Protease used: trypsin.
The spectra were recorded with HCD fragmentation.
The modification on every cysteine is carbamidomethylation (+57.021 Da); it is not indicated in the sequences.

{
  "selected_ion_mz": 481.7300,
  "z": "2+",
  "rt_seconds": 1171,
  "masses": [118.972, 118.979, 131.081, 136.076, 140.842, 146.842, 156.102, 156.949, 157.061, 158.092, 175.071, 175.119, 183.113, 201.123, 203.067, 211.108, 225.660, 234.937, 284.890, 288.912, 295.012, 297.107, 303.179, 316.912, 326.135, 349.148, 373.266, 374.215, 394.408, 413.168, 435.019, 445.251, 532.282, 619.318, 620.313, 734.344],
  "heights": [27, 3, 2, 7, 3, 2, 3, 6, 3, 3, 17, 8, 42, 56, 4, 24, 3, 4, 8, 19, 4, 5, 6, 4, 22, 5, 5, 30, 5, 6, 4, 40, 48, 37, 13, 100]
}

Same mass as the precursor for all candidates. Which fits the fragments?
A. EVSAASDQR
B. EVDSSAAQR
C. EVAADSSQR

Answer B: EVDSSAAQR. Number of matched b and y ions: 3 for A, 7 for B and 3 for C.

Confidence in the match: confident
Peak assignments: 157.06 = internal SS-H2O; 158.09 = y1-NH3; 175.07 = internal SS; 175.12 = y1; 201.12 = a2; 203.07 = internal DS; 211.11 = b2-H2O; 303.18 = y2; 326.14 = b3-H2O; 374.22 = y3; 413.17 = b4-H2O; 445.25 = y4; 532.28 = y5; 619.32 = y6; 734.34 = y7